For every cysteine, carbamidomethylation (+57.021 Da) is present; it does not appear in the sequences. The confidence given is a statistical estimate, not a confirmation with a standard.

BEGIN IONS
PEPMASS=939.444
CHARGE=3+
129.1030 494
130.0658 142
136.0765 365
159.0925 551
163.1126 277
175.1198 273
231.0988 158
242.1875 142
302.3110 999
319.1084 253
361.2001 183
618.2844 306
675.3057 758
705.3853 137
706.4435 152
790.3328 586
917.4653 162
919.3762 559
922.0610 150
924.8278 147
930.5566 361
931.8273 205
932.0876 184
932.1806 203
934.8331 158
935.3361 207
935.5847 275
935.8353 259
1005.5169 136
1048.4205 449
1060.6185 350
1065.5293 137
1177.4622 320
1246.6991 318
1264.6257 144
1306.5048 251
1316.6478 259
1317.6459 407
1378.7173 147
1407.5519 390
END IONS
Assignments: 175.1198 = y1, 361.2001 = y2, 618.2844 = y4, 675.3057 = y5, 790.3328 = y6, 919.3762 = y7, 1048.4205 = y8, 1177.4622 = y9, 1306.5048 = y10, 1407.5519 = y11, 242.1875 = b2, 1060.6185 = b10, 1246.6991 = b11, 705.3853 = b12 2+, 231.0988 = internal TE, 136.0765 = immonium Y, 159.0925 = immonium W
Likeliest peptide: LKPHVVISDAWYTEEEEDGPCWR
Confidence: 0.98
Close rivals: none close
PTMs: only the fixed ones
Molecular formula: C126H182N32O40S
Intensity explained: 51%
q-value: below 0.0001
Order not shown by the fragments: L1-K2, P3-A10, P20-C21

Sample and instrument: Taxon: Bos taurus. The proteins were cleaved with trypsin. Measurements were performed with Q Exactive as the instrument.